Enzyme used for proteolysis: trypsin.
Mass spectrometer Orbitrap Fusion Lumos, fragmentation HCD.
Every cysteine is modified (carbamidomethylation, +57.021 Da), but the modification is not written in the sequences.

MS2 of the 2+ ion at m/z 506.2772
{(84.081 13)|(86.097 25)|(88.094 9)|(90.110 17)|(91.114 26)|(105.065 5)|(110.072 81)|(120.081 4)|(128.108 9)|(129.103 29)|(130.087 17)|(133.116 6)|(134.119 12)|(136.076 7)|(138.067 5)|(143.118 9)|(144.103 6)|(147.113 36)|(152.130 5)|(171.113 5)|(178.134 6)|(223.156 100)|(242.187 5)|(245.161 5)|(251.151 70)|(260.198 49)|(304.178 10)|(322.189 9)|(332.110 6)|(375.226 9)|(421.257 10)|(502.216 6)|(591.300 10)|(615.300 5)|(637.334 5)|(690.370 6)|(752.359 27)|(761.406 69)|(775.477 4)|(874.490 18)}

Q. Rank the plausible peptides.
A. HIAVTDDLK (0.99)

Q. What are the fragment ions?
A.
imm(K-NH3) 84.081
imm(L/I) 86.097
imm(H) 110.072
y1-H2O 129.103
y1-NH3 130.087
internal AV-CO 143.118
y1 147.113
internal AV 171.113
a2 223.156
y2-H2O 242.187
b2 251.151
y2 260.198
b3-H2O 304.178
b3 322.189
internal TDD 332.110
y3 375.226
b4 421.257
y5 591.300
b6 637.334
y6 690.370
b7 752.359
y7 761.406
y8 874.490

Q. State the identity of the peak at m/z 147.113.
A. The signal at m/z 147.113 is annotated y1: the last residue (K), charge 1+.